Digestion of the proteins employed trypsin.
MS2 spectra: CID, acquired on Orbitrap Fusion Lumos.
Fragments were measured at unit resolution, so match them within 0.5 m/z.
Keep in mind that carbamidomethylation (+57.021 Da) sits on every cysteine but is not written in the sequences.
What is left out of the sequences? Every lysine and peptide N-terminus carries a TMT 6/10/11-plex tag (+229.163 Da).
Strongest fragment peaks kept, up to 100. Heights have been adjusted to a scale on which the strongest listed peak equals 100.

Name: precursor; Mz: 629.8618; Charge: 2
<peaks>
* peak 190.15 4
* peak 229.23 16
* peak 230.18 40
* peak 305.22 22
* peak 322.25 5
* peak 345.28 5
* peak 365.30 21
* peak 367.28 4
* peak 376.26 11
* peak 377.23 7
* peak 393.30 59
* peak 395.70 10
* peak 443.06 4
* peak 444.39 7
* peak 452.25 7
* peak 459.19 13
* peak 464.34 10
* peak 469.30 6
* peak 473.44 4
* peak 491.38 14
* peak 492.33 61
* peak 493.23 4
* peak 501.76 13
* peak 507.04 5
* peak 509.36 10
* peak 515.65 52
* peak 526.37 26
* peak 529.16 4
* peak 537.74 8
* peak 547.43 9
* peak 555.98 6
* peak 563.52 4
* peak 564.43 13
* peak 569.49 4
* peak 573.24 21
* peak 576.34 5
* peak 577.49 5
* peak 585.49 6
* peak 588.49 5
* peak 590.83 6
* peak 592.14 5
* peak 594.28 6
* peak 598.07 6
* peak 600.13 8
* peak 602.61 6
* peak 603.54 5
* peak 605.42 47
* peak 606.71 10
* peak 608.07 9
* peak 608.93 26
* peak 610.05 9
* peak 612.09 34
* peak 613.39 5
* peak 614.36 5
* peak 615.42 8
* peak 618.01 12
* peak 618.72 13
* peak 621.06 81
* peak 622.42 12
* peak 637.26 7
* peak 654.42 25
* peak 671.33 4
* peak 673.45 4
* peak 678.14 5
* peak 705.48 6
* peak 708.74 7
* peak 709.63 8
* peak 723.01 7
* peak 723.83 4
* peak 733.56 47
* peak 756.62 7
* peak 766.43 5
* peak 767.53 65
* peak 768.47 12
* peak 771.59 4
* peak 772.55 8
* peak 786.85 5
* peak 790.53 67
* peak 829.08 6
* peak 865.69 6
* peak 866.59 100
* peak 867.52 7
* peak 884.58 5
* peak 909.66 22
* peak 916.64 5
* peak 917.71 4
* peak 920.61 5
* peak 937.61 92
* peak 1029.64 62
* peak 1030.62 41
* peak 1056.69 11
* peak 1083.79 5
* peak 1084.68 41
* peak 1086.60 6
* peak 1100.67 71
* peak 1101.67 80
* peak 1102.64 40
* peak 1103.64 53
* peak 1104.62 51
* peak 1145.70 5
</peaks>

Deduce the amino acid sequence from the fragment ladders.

Given a precursor m/z of 629.8618 and a charge of 2+, the neutral mass equals 1257.709 Da.

y series, C-terminal residue first, counted from water plus a proton (19.018):
y2 322.25: +303.23 = a gap that fits F + R, or M(+15.99) + R (order open)
y3 469.30: +147.05 = F
y4 526.37: +57.07 = G
y5 654.42: +128.05 = Q
y6 767.53: +113.11 = L/I
y7 866.59: +99.06 = V
End of the y ladder to MH+: 392.13 = Y with the terminal +229.16

The b-ion series, read from the N-terminus, with a start of 1.007 (one proton):
b1 393.30: +392.29 = Y with the terminal +229.16
b2 492.33: +99.03 = V
b3 605.42: +113.09 = L/I
b4 733.56: +128.14 = Q
b5 790.53: +56.97 = G
b6 937.61: +147.08 = F
b7 1084.68: +147.07 = F
Step from the final b ion to the whole peptide (MH+ - H2O): 156.03 = R

The peptide matched here is YVLQGFFR; its mass is calculated as 1257.707 Da. Note that the steps do not separate L from I.

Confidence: almost certain, 99%
Interpreted peaks: y2 (322.25), y3 (469.30), y4 (526.37), y5 (654.42), y6 (767.53), y7 (866.59), b1 (393.30), b2 (492.33), b3 (605.42), b4 (733.56), b5 (790.53), b6 (937.61), b7 (1084.68), y2-NH3 (305.22), y3-NH3 (452.25), y4-NH3 (509.36), b5-H2O (772.55), b6-NH3 (920.61), a1 (365.30), a2 (464.34), a3 (577.49), a4 (705.48), a7 (1056.69), precursor-H2O²⁺ (621.06), b2 M+1 (493.23), y6 M+1 (768.47), y7 M+1 (867.52)